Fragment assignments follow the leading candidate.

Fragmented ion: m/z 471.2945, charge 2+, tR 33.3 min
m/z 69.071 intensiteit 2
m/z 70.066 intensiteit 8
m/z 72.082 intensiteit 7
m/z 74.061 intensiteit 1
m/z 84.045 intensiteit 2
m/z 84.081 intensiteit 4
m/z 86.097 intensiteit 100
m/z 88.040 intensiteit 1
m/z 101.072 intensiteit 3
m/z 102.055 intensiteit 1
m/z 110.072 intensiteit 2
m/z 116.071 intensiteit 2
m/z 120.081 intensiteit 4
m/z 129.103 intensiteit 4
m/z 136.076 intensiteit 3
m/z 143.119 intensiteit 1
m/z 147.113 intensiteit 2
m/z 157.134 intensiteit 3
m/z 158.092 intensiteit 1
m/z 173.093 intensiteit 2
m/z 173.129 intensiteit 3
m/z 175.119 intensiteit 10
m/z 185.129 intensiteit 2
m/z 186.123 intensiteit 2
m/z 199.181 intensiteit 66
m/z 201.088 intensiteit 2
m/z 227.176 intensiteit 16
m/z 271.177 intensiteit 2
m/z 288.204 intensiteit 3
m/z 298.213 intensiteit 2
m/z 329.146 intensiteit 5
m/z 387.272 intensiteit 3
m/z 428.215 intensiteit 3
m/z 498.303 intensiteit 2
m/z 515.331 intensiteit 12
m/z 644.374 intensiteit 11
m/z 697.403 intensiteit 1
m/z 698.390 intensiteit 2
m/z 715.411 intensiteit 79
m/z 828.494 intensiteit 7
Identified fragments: immonium L/I 86.10, y6 715.41, a2 199.18, b2 227.18, y4 515.33, y5 644.37, y1 175.12, y7 828.49, immonium V 72.08, internal AEQ 329.15, y3 387.27, internal AEQV 428.22, y2 288.20, immonium Q 101.07, internal IA-CO 157.13, internal AE 201.09, internal IA 185.13, internal AE-CO 173.09, immonium E-H2O 84.05, y6-NH3 698.39, b3 298.21, y4-NH3 498.30, y2-NH3 271.18, y1-NH3 158.09, immonium E 102.06, y6-H2O 697.40
Ranking:
* LIAEQVLR	0.99
Chemical formula: C42H76N12O12
Share of listed intensity explained: 90%
Bonds covered: 7 of 7
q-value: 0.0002
Precursor neutral mass: 940.574 Da
Stretches of unproven order: none

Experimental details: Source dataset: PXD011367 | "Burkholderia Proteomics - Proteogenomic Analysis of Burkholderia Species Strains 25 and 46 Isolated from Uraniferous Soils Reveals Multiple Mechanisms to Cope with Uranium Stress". Sample origin: Burkholderia sp. H5.7(2011). Experimental condition: strain: SRS-46; genome: SAMN08567954; material: cells; treatment: uranyl nitrate; dose: 1000 µM uranium; time: 1 day; medium: 4 M medium with 0.04% yeast extract. Protease: trypsin. For these measurements the instrument was Q Exactive.